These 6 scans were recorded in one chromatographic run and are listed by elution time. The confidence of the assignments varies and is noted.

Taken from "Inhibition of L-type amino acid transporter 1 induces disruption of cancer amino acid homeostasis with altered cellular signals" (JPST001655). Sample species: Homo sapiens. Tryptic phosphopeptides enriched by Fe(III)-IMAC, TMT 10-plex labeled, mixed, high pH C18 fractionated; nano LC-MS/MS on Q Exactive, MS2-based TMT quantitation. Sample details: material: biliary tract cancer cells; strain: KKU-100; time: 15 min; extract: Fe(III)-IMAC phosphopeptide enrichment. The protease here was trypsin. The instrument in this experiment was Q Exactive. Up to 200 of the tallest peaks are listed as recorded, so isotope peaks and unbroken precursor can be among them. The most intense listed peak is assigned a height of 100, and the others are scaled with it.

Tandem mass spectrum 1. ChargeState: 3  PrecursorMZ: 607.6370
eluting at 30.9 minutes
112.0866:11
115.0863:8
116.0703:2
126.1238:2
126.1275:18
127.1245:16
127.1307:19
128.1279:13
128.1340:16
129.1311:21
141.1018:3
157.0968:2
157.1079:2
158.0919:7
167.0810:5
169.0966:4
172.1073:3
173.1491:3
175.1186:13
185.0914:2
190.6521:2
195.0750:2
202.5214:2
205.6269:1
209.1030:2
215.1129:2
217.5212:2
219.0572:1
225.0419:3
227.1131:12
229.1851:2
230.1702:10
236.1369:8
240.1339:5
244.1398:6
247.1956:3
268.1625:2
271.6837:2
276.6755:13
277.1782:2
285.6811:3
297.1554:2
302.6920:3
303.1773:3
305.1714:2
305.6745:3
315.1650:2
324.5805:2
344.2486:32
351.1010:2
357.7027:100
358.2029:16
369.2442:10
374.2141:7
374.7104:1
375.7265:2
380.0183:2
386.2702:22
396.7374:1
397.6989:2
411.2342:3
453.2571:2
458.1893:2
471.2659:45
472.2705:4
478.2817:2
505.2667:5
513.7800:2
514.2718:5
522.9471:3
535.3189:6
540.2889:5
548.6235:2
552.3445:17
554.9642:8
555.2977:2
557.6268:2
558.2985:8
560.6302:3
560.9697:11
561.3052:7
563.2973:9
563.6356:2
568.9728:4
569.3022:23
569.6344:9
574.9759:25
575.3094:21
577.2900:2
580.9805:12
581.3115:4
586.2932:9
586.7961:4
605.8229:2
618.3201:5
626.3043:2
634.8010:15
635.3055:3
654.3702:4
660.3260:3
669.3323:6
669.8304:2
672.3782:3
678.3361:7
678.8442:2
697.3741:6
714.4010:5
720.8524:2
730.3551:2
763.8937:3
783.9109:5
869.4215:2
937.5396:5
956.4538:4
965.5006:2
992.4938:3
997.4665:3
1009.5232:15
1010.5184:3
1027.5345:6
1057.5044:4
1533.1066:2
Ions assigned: 175.1186 is y1, 303.1773 is y3, 374.2141 is y4, 471.2659 is y5, 236.1369 is y5²⁺, 714.4010 is y7, 357.7027 is y7²⁺, 586.2932 is y12²⁺, 386.2702 is b1, 157.1079 is y1-H2O, 158.0919 is y1-NH3, 215.1129 is y2-NH3, 305.6745 is y6-NH3²⁺, 697.3741 is y7-NH3, 869.4215 is y9-NH3, 956.4538 is y10-NH3, 1057.5044 is y11-NH3, 577.2900 is y12-H2O²⁺, 669.3323 is y14-H3PO4²⁺, 552.3445 is b3-H3PO4, 276.6755 is b3-H3PO4²⁺, 375.7265 is b5-H3PO4²⁺, 1009.5232 is b8-H3PO4, 505.2667 is b8-H3PO4²⁺, 574.9759 is precursor-H3PO4³⁺, 141.1018 is int PA-CO, 169.0966 is int PA, 240.1339 is int PAA, 244.1398 is int SR, 297.1554 is int PAAG, 458.1893 is int PTSGD, 112.0866 is Imm-R-NH3, 230.1702 is cleaved tag, 126.1238 is reporter, 126.1275 is reporter, 127.1245 is reporter, 127.1307 is reporter, 128.1279 is reporter, 128.1340 is reporter, 129.1311 is reporter, 277.1782 is b3-H3PO4²⁺ isotope, 358.2029 is y7²⁺ isotope, 472.2705 is y5 isotope, 575.3094 is precursor-H3PO4³⁺ isotope, 586.7961 is y12²⁺ isotope, 669.8304 is y14-H3PO4²⁺ isotope, 1010.5184 is b8-H3PO4 isotope
Best candidate: (tmt)-RPS(ph)PTSGDSRPAAGR
Est. probability: 0.98
Neutral mass: 1819.889 Da

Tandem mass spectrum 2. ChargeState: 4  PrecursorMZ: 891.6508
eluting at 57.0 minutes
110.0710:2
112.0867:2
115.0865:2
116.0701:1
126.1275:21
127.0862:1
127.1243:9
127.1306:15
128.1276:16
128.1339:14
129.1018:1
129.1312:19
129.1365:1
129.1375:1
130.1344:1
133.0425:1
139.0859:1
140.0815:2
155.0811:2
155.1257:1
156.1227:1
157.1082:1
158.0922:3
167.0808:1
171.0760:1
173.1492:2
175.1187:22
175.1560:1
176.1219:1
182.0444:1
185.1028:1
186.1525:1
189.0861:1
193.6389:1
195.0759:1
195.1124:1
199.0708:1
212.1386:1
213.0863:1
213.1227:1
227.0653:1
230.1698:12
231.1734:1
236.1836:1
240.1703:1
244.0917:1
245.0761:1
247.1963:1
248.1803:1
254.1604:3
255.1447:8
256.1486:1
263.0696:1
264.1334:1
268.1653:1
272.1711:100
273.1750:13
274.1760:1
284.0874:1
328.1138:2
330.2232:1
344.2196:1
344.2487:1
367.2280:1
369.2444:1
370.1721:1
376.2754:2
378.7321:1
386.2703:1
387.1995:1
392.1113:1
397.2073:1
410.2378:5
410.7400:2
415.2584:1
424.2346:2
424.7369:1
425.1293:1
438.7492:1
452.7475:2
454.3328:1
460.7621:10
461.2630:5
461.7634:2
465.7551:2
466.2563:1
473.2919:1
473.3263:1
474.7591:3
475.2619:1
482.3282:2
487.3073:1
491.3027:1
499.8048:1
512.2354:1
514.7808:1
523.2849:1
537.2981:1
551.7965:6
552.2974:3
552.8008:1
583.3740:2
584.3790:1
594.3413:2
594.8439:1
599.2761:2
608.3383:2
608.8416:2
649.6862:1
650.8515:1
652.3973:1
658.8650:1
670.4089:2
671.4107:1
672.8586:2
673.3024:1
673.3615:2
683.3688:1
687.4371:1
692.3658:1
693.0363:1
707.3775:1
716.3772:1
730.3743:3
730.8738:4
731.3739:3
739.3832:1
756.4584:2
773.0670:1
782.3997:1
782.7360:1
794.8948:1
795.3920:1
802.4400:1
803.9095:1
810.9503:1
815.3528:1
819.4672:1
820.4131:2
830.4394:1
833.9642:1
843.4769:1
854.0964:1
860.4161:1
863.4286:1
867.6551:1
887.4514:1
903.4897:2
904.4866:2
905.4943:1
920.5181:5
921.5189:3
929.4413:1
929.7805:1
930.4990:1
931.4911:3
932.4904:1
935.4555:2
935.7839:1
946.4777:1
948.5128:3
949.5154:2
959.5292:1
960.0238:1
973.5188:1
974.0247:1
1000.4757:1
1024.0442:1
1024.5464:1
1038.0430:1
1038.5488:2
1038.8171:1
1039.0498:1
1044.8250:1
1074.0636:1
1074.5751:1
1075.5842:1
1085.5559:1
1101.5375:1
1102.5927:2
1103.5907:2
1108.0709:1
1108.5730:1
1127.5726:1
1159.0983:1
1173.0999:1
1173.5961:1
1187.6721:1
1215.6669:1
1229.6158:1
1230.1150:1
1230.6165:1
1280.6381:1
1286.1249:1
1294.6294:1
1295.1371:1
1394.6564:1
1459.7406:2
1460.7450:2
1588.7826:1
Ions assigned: 175.1187 is y1, 272.1711 is y2, 387.1995 is y3, 386.2703 is b1, 193.6389 is b1²⁺, 687.4371 is b4, 344.2196 is b4²⁺, 424.2346 is b5²⁺, 948.5128 is b6, 474.7591 is b6²⁺, 523.2849 is b7²⁺, 1102.5927 is b8, 551.7965 is b8²⁺, 1215.6669 is b9, 608.3383 is b9²⁺, 672.8586 is b10²⁺, 1459.7406 is b11, 730.3743 is b11²⁺, 1588.7826 is b12, 794.8948 is b12²⁺, 973.5188 is b13²⁺, 1038.0430 is b14²⁺, 692.3658 is b14³⁺, 929.4413 is b20³⁺, 157.1082 is y1-H2O, 158.0922 is y1-NH3, 254.1604 is y2-H2O, 255.1447 is y2-NH3, 370.1721 is y3-NH3, 599.2761 is y5-CH4SO, 815.3528 is y7-CH4SO, 482.3282 is b2-NH3, 583.3740 is b3-NH3, 670.4089 is b4-NH3, 830.4394 is b5-NH3, 930.4990 is b6-H2O, 931.4911 is b6-NH3, 465.7551 is b6-H2O²⁺, 1085.5559 is b8-NH3, 1108.0709 is b16-H3PO4²⁺, 1229.6158 is b18-H3PO4²⁺, 920.5181 is a6, 1187.6721 is a9, 127.0862 is int PG-CO, 155.0811 is int PG, 171.0760 is int TS-H2O, 189.0861 is int TS, 213.0863 is int DP, 227.0653 is int ED-H2O, 244.0917 is int EN, 245.0761 is int ED, 263.0696 is int DM(ox), 268.1653 is int PGL, 392.1113 is int DM(ox)E, 397.2073 is int PGLE, 487.3073 is int EK(tmt), 512.2354 is int PGLED, 731.3739 is int EDEK(tmt), 112.0867 is Imm-R-NH3, 133.0425 is Imm-C(cam), 230.1698 is cleaved tag, 126.1275 is reporter, 127.1243 is reporter, 127.1306 is reporter, 128.1276 is reporter, 128.1339 is reporter, 129.1312 is reporter, 129.1365 is reporter, 129.1375 is reporter, 130.1344 is reporter, 176.1219 is y1 isotope, 231.1734 is cleaved tag isotope, 256.1486 is y2-NH3 isotope, 273.1750 is y2 isotope, 274.1760 is y2 2nd isotope, 424.7369 is b5²⁺ isotope, 466.2563 is b6-H2O²⁺ isotope, 475.2619 is b6²⁺ isotope, 552.2974 is b8²⁺ isotope, 552.8008 is b8²⁺ 2nd isotope, 584.3790 is b3-NH3 isotope, 608.8416 is b9²⁺ isotope, 671.4107 is b4-NH3 isotope, 673.3615 is b10²⁺ isotope, 730.8738 is b11²⁺ isotope, 795.3920 is b12²⁺ isotope, 921.5189 is a6 isotope, 929.7805 is b20³⁺ isotope, 932.4904 is b6-NH3 isotope, 949.5154 is b6 isotope, 974.0247 is b13²⁺ isotope, 1038.5488 is b14²⁺ isotope, 1039.0498 is b14²⁺ 2nd isotope, 1103.5907 is b8 isotope, 1108.5730 is b16-H3PO4²⁺ isotope, 1230.1150 is b18-H3PO4²⁺ isotope, 1230.6165 is b18-H3PO4²⁺ 2nd isotope, 1460.7450 is b11 isotope
Best candidate: (tmt)-RLTSC(cam)TPGLEDEK(tmt)EAS(ph)ENETDM(ox)EDPR
Est. probability: 0.80
Close rivals: (tmt)-RLTSC(cam)TPGLEDEK(tmt)EASENET(ph)DM(ox)EDPR (0.15)
The doubt is over which residue is modified.
Neutral mass: 3562.574 Da

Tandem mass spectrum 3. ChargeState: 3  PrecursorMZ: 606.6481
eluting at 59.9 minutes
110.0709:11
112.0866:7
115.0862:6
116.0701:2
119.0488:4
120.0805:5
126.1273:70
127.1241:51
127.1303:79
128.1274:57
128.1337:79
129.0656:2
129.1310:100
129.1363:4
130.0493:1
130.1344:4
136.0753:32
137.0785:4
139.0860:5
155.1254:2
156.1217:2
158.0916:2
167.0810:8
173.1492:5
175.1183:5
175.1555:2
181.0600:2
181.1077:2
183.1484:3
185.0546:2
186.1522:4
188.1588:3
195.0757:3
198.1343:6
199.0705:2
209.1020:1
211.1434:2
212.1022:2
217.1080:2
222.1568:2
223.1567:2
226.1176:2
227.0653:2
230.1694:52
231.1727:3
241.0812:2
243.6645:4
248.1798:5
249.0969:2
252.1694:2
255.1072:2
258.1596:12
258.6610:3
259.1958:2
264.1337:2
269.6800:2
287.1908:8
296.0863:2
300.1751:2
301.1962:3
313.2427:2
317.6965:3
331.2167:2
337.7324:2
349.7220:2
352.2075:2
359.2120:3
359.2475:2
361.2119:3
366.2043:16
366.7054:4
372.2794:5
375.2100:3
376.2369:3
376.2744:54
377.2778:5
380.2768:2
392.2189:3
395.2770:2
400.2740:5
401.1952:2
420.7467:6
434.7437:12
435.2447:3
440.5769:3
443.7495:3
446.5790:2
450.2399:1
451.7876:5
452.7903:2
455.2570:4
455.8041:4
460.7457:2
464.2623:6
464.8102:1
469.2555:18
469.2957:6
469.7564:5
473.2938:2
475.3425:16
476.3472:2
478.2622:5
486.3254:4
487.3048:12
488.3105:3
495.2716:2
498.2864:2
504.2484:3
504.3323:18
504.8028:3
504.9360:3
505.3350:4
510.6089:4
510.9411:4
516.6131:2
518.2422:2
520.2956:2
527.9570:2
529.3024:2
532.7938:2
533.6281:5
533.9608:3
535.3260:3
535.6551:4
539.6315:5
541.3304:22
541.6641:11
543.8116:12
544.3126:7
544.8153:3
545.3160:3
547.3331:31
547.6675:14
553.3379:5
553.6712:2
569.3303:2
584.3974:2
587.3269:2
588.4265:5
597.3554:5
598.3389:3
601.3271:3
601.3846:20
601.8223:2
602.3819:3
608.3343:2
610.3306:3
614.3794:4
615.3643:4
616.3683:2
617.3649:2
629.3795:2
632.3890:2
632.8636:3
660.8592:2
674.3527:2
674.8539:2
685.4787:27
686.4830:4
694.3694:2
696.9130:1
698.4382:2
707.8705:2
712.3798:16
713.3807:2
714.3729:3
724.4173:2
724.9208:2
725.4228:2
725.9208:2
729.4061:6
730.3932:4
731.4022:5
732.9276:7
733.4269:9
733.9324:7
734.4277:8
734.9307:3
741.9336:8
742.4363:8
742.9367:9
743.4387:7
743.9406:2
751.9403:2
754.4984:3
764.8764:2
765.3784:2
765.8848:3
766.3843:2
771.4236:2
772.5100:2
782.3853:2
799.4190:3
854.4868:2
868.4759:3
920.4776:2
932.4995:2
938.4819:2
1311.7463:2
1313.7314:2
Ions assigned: 376.2744 is y1, 475.3425 is y2, 588.4265 is y3, 685.4787 is y4, 287.1908 is b1, 400.2740 is b2, 359.2475 is y1-NH3, 754.4984 is y5-H3PO4, 455.8041 is y6-H3PO4²⁺, 469.2957 is b3-H3PO4, 597.3554 is b4-H3PO4, 712.3798 is b5-H3PO4, 868.4759 is b6-H3PO4, 434.7437 is b6-H3PO4²⁺, 518.2422 is b7-H3PO4²⁺, 259.1958 is a1, 372.2794 is a2, 112.0866 is Imm-R-NH3, 230.1694 is cleaved tag, 126.1273 is reporter, 127.1241 is reporter, 127.1303 is reporter, 128.1274 is reporter, 128.1337 is reporter, 129.1310 is reporter, 129.1363 is reporter, 130.1344 is reporter, 231.1727 is cleaved tag isotope, 377.2778 is y1 isotope, 435.2447 is b6-H3PO4²⁺ isotope, 476.3472 is y2 isotope, 686.4830 is y4 isotope, 713.3807 is b5-H3PO4 isotope
Best candidate: (tmt)-GIS(ph)QDRS(ph)PLVK(tmt)
Est. probability: 0.99
Neutral mass: 1816.922 Da

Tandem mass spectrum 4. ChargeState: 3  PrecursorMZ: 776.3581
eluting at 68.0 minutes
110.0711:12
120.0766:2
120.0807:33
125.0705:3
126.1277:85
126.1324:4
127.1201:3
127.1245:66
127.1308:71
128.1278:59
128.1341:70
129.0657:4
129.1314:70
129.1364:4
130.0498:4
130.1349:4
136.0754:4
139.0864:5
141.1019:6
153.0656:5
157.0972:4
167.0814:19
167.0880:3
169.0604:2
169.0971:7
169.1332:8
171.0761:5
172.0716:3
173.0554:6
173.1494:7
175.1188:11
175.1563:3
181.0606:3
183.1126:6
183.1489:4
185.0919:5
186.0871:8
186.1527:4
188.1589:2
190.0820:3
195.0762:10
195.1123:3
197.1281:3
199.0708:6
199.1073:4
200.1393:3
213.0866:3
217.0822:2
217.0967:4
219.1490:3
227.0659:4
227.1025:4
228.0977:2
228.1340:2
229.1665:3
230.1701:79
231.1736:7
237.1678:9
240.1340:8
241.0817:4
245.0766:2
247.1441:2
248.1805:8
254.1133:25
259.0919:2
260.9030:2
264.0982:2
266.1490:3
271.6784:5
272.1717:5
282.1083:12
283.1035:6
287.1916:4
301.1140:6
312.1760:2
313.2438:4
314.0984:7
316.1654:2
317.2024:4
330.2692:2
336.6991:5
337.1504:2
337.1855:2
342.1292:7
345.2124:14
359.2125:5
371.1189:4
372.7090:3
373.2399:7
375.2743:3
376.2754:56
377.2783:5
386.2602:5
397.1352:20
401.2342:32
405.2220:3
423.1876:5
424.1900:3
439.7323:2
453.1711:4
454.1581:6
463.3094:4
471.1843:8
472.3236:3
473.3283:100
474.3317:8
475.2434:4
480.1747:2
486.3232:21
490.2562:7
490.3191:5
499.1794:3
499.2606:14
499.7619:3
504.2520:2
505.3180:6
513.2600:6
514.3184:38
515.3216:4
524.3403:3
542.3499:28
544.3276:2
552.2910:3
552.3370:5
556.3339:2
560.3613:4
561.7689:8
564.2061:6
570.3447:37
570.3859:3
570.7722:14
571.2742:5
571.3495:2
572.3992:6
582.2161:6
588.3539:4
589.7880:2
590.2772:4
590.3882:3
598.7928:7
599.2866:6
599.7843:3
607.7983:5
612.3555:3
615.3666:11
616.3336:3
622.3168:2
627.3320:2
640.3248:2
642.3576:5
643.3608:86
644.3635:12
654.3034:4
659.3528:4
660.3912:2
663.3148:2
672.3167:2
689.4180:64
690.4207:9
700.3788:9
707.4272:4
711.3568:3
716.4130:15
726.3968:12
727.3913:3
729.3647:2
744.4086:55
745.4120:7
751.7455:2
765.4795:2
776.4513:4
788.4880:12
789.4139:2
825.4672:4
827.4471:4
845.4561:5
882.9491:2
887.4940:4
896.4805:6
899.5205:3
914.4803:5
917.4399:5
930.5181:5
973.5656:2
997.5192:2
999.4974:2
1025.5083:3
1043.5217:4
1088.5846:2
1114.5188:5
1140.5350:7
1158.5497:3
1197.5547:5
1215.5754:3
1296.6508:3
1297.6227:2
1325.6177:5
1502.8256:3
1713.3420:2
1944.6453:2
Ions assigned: 376.2754 is y1, 473.3283 is y2, 237.1678 is y2²⁺, 640.3248 is y3, 287.1916 is b1, 401.2342 is b2, 514.3184 is b3, 643.3608 is b4, 744.4086 is b5, 845.4561 is b6, 542.3499 is y3-H3PO4, 622.3168 is y3-H2O, 271.6784 is y3-H3PO4²⁺, 689.4180 is y4-H3PO4, 345.2124 is y4-H3PO4²⁺, 788.4880 is y5-H3PO4, 973.5656 is y7-H3PO4, 1088.5846 is y8-H3PO4, 726.3968 is b5-H2O, 827.4471 is b6-H2O, 914.4803 is b7-H3PO4, 1043.5217 is b8-H3PO4, 1158.5497 is b9-H3PO4, 1215.5754 is b10-H3PO4, 373.2399 is a2, 486.3232 is a3, 615.3666 is a4, 716.4130 is a5, 173.0554 is int DG, 186.0871 is int GQ, 200.1393 is int NI-CO, 217.0822 is int ED-CO, 219.1490 is int VF-CO, 227.0659 is int ED-H2O, 228.1340 is int NI, 245.0766 is int ED, 247.1441 is int VF, 301.1140 is int DGQ, 120.0807 is Imm-F, 230.1701 is cleaved tag, 126.1277 is reporter, 126.1324 is reporter, 127.1201 is reporter, 127.1245 is reporter, 127.1308 is reporter, 128.1278 is reporter, 128.1341 is reporter, 129.1314 is reporter, 129.1364 is reporter, 130.1349 is reporter, 231.1736 is cleaved tag isotope, 377.2783 is y1 isotope, 474.3317 is y2 isotope, 515.3216 is b3 isotope, 644.3635 is b4 isotope, 690.4207 is y4-H3PO4 isotope, 745.4120 is b5 isotope
Best candidate: (tmt)-GNIETTS(ph)EDGQVFS(ph)PK(tmt)
Est. probability: 0.98
Neutral mass: 2326.052 Da

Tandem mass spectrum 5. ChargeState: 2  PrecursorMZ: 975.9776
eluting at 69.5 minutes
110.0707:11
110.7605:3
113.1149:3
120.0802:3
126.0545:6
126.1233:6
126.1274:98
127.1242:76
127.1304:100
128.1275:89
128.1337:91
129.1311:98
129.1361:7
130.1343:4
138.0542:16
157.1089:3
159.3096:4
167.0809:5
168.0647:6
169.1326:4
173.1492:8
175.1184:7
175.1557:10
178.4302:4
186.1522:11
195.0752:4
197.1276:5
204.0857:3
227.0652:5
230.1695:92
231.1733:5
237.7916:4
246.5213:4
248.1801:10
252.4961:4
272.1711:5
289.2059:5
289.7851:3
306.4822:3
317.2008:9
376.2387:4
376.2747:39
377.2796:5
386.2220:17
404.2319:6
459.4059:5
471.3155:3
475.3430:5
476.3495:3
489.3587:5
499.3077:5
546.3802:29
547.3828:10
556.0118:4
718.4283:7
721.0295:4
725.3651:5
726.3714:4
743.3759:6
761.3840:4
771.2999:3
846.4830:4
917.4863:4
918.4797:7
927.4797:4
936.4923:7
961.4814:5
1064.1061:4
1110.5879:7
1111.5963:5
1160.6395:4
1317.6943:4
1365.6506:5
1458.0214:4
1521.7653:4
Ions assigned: 376.2747 is y1, 489.3587 is y2, 546.3802 is y3, 718.4283 is y5, 846.4830 is y7, 317.2008 is b1, 404.2319 is b2, 761.3840 is b5, 725.3651 is y12-H3PO4²⁺, 386.2220 is b2-H2O, 499.3077 is b3-H2O, 743.3759 is b5-H2O, 289.2059 is a1, 376.2387 is a2, 230.1695 is cleaved tag, 126.1233 is reporter, 126.1274 is reporter, 127.1242 is reporter, 127.1304 is reporter, 128.1275 is reporter, 128.1337 is reporter, 129.1311 is reporter, 129.1361 is reporter, 130.1343 is reporter, 231.1733 is cleaved tag isotope, 377.2796 is y1 isotope, 547.3828 is y3 isotope
Best candidate: (tmt)-SSLEDT(ph)YGAGDGLK(tmt)
Est. probability: 0.50
Close rivals: (tmt)-SSLEDTY(ph)GAGDGLK(tmt) (0.35); (tmt)-SS(ph)LEDTYGAGDGLK(tmt) (0.15)
The doubt is over which residue is modified.
Neutral mass: 1949.941 Da

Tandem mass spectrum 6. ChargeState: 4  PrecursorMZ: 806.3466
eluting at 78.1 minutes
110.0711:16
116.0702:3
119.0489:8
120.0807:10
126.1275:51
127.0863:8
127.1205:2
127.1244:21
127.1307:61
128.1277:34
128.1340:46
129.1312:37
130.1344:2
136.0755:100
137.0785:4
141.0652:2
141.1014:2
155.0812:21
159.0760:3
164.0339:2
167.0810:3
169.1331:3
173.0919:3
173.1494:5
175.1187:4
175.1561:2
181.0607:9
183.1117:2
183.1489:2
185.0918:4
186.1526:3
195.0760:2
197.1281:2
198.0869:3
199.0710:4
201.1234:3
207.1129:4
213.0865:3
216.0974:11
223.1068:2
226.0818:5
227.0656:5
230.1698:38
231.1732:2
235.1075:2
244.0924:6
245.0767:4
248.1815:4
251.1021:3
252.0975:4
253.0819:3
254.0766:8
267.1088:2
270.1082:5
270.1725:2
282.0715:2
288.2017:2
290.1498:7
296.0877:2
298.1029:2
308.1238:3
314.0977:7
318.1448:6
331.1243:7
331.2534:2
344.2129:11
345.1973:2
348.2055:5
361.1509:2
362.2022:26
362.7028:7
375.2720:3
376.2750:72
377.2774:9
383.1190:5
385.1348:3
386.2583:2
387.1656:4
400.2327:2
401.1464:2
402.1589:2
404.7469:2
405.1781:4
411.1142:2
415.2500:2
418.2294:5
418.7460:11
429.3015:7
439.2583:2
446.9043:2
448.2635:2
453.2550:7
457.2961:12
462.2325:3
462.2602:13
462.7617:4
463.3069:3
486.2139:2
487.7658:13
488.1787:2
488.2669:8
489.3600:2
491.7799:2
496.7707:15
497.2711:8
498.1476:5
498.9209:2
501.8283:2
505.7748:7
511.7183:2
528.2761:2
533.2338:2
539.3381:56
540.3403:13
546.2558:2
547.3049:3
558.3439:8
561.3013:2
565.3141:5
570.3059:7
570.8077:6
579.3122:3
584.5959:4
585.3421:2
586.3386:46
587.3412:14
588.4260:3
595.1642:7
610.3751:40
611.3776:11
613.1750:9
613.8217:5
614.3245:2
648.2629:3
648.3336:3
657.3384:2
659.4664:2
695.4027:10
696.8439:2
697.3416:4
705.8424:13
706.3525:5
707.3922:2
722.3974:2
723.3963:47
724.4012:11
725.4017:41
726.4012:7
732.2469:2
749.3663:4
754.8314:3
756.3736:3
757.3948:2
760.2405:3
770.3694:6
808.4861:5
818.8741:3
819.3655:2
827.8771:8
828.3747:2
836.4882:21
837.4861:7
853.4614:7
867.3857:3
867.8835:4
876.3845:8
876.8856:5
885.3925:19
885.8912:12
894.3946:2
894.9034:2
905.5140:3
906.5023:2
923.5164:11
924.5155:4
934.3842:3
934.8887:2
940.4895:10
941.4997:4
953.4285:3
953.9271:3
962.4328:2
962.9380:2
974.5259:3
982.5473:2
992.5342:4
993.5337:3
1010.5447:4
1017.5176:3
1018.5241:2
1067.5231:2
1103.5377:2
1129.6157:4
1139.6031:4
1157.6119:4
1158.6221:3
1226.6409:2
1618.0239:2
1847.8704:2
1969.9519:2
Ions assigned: 376.2750 is y1, 539.3381 is y2, 270.1725 is y2²⁺, 610.3751 is y3, 725.4017 is y4, 853.4614 is y5, 940.4895 is y6, 344.2129 is b1, 457.2961 is b2, 586.3386 is b3, 723.3963 is b4, 362.2022 is b4²⁺, 836.4882 is b5, 418.7460 is b5²⁺, 923.5164 is b6, 462.2602 is b6²⁺, 1010.5447 is b7, 505.7748 is b7²⁺, 1157.6119 is b8, 579.3122 is b8²⁺, 707.3922 is y4-H2O, 418.2294 is y5-H2O²⁺, 462.2325 is y6-NH3²⁺, 453.2550 is b6-H2O²⁺, 992.5342 is b7-H2O, 496.7707 is b7-H2O²⁺, 1139.6031 is b8-H2O, 570.3059 is b8-H2O²⁺, 1226.6409 is b9-H3PO4, 613.8217 is b9-H3PO4²⁺, 754.8314 is b11-H3PO4²⁺, 934.3842 is b14-H3PO4²⁺, 429.3015 is a2, 558.3439 is a3, 695.4027 is a4, 808.4861 is a5, 982.5473 is a7, 1129.6157 is a8, 127.0863 is int PG-CO, 155.0812 is int PG, 183.1117 is int LS-H2O, 185.0918 is int DP-CO, 198.0869 is int SQ-H2O, 201.1234 is int LS, 207.1129 is int SF-CO, 213.0865 is int DP, 216.0974 is int SQ, 223.1068 is int YS-CO, 227.0656 is int DE-H2O, 235.1075 is int SF, 244.0924 is int QD, 245.0767 is int DE, 251.1021 is int YS, 267.1088 is int EH, 270.1082 is int DPG, 308.1238 is int GYS, 318.1448 is int PGY, 331.1243 is int SQD, 385.1348 is int DDPG, 402.1589 is int SQDA, 405.1781 is int PGYS, 533.2338 is int PGYSQ, 648.2629 is int PGYSQD, 110.0711 is Imm-H, 120.0807 is Imm-F, 136.0755 is Imm-Y, 230.1698 is cleaved tag, 126.1275 is reporter, 127.1205 is reporter, 127.1244 is reporter, 127.1307 is reporter, 128.1277 is reporter, 128.1340 is reporter, 129.1312 is reporter, 130.1344 is reporter, 137.0785 is Imm-Y isotope, 231.1732 is cleaved tag isotope, 362.7028 is b4²⁺ isotope, 377.2774 is y1 isotope, 462.7617 is b6²⁺ isotope, 497.2711 is b7-H2O²⁺ isotope, 540.3403 is y2 isotope, 570.8077 is b8-H2O²⁺ isotope, 587.3412 is b3 isotope, 611.3776 is y3 isotope, 614.3245 is b9-H3PO4²⁺ isotope, 724.4012 is b4 isotope, 726.4012 is y4 isotope, 837.4861 is b5 isotope, 924.5155 is b6 isotope, 934.8887 is b14-H3PO4²⁺ isotope, 941.4997 is y6 isotope, 993.5337 is b7-H2O isotope, 1158.6221 is b8 isotope
Best candidate: (tmt)-NLEHLSSFS(ph)S(ph)DEDDPGYSQDAYK(tmt)
Est. probability: 0.90
Neutral mass: 3221.357 Da